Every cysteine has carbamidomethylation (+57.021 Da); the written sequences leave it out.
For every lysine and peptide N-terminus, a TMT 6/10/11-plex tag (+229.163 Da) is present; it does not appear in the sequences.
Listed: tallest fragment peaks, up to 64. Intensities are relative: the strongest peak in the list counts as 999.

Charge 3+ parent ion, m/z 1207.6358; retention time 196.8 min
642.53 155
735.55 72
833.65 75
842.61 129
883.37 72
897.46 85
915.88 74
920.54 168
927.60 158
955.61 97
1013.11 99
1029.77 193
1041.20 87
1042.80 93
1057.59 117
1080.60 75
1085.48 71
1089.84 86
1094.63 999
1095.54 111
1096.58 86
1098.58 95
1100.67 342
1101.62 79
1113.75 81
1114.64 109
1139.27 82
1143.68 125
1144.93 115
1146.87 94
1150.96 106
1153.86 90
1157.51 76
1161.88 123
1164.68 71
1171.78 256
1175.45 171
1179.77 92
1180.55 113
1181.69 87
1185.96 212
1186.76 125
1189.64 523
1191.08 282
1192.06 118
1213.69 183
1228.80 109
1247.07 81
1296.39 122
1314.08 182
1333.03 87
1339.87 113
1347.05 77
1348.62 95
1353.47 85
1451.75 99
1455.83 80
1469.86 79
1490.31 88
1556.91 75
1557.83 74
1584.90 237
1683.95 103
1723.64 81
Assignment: LIADSWNAIPDNLDAVVDLQGGGHSYFFK
Reliability: high, 99%
Mods: only the fixed ones | Elemental formula: C161[13C]8H252N38[15N]2O48 | Calculated monoisotopic mass: 3619.8717 Da | Precursor mass error: +3.8 ppm | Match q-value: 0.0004 | Protein match: 72 kDa type IV collagenase (Mmp2, P33434) | Protein's organism: Mus musculus
What each peak is: 642.53 = b4, 735.55 = y11 2+, 833.65 = y4, 842.61 = y13 2+, 920.54 = y5, 927.60 = y15 2+, 1029.77 = b7, 1057.59 = y6, 1089.84 = y18-H2O 2+, 1098.58 = y18 2+, 1100.67 = b8, 1101.62 = b8 iso1, 1114.64 = y7, 1171.78 = y8, 1213.69 = b9, 1228.80 = y9, 1451.75 = y11-H2O, 1469.86 = y11, 1490.31 = y25 2+, 1584.90 = y12, 1683.95 = y13

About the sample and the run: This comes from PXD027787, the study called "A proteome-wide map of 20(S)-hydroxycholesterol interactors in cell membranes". The sample analysed here came from Mus musculus. Experimental condition: strain: NIH3T3; material: cell lysate; extract: biotinylated 20(S)-hydroxycholesterol probe pulldown; method: TMT10plex labelling, real-time search. Proteins were cut into peptides with trypsin. Peptides were fragmented with CID. Low-resolution MS/MS; allow 0.5 m/z on fragment masses.